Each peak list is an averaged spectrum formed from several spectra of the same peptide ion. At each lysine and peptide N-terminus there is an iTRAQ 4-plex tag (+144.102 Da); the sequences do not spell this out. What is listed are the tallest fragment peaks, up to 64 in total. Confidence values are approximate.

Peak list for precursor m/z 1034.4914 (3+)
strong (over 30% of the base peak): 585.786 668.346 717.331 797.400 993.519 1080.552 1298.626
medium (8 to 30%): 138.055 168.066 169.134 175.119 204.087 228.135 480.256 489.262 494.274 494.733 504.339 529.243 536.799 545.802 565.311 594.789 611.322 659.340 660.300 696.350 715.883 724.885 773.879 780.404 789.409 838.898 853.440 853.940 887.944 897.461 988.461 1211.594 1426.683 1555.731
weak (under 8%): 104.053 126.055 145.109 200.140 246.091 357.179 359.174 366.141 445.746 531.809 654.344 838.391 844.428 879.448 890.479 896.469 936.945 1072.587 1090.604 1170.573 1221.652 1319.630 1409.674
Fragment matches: y1 at 175.12; y4 at 494.27; y5 at 565.31; y6 at 696.35; y7 at 797.40; y8 at 896.47; y9 at 993.52; y10 at 1080.55; y11 at 1211.59; y12 at 1298.63; y13 at 1426.68; y14 at 1555.73; b2 at 504.34; b6 at 988.46; b6++ at 494.73; b8++ at 594.79; b9 at 1319.63; b10++ at 717.33; b11++ at 773.88; b12++ at 838.39; y8-NH3 at 879.45; b6-H3PO4 at 890.48; b6-H3PO4++ at 445.75; b7-H3PO4++ at 489.26; b7-H2O++ at 529.24; b8-H3PO4 at 1090.60; b8-H2O at 1170.57; b8-H3PO4++ at 545.80; b8-H2O++ at 585.79; b9-H3PO4 at 1221.65; b9-H3PO4++ at 611.32; b10-H3PO4++ at 668.35; b11-H3PO4++ at 724.89; b12-H3PO4++ at 789.41; b13-H3PO4++ at 853.44; b14-H2O++ at 936.95; int. NL-CO at 200.14; int. NL at 228.14; int. MN at 246.09; int. NLE at 357.18; int. LMN at 359.17; imm(M) at 104.05; tag ion at 145.11; b12++ 13C at 838.90; b13-H3PO4++ 13C at 853.94
Peptide candidates:
* SKSS[Phospho]TESLMNLEQSMSPVTMATFAR (prob. 50%)
* SKS[Phospho]STESLMNLEQSMSPVTMATFAR (prob. 30%)
* S[Phospho]KSSTESLMNLEQSMSPVTMATFAR (prob. 10%)
* SKSST[Phospho]ESLMNLEQSMSPVTMATFAR (prob. 5%)
Source protein: Filamin A-interacting protein 1-like (Filip1l, Q6P6L0)
Location: 957-981
Organism: Mus musculus

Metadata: Species of origin: Mus musculus. Peptide fragmentation: HCD.